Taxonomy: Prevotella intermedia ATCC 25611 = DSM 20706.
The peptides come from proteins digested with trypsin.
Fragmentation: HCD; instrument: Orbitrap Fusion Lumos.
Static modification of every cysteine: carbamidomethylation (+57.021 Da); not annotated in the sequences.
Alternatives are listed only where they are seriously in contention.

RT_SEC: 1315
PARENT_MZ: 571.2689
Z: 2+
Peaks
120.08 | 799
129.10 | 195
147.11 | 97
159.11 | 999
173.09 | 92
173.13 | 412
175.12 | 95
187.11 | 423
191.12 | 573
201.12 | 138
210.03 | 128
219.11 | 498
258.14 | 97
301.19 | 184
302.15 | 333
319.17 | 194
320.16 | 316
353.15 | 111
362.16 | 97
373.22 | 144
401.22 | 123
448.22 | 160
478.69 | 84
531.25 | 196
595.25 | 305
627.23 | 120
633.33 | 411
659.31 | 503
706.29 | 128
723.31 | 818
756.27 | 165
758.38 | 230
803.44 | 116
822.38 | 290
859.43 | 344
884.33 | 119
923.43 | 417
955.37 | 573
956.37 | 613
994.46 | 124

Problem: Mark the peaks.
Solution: 175.12 -> y1, 319.17 -> y3, 448.22 -> y4, 595.25 -> y5, 723.31 -> y6, 362.16 -> y6++, 822.38 -> y7, 923.43 -> y8, 994.46 -> y9, 219.11 -> b2, 320.16 -> b3, 531.25 -> y5-CH4SO, 659.31 -> y6-CH4SO, 706.29 -> y6-NH3, 353.15 -> y6-H2O++, 758.38 -> y7-CH4SO, 859.43 -> y8-CH4SO, 302.15 -> b3-H2O, 401.22 -> b4-H2O, 191.12 -> a2, 173.09 -> internal AT, 173.13 -> internal TV-CO, 201.12 -> internal TV, 120.08 -> imm F

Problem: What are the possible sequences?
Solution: FATVQM[Oxidation]EGSR
Assignment confidence: secure

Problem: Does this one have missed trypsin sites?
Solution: None.

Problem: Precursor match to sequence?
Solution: theoretical_mz=571.2690; error=-0.1 ppm.